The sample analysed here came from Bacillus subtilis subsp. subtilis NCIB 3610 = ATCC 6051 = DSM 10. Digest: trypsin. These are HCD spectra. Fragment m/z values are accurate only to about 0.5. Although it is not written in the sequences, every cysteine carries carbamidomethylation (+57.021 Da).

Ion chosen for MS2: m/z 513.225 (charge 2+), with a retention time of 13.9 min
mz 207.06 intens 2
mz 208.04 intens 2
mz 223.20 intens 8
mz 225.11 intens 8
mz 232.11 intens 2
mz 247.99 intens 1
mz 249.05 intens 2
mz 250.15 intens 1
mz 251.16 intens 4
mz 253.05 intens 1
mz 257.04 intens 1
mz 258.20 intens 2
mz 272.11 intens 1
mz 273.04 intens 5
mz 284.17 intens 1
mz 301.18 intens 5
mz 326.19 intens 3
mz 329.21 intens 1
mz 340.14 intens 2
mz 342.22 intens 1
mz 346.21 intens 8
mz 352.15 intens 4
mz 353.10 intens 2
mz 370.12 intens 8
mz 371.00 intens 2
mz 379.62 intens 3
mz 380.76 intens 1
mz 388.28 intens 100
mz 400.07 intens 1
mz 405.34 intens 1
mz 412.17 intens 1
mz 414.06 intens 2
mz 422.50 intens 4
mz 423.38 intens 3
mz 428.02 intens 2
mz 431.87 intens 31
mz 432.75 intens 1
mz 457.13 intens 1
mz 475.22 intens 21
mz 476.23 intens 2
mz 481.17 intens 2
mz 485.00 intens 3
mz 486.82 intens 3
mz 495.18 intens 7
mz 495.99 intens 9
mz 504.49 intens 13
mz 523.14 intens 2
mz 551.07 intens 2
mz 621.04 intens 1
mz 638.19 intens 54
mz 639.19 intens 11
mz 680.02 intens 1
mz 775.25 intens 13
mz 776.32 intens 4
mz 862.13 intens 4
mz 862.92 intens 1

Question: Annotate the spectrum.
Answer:
a2: 223.20
y2: 232.11
b2: 251.16
y3: 346.21
b3-H2O: 370.12
b3-H2O M+1: 371.00
b3 or y6^2: 388.28
y7^2: 431.87
y4: 475.22
y4 M+1: 476.23
parent-H2O^2: 504.49
y5: 638.19
y5 M+1: 639.19
y6: 775.25

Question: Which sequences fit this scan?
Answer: YSHYENGR
Match confidence: firm, 99%

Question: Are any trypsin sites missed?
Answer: Count: 0.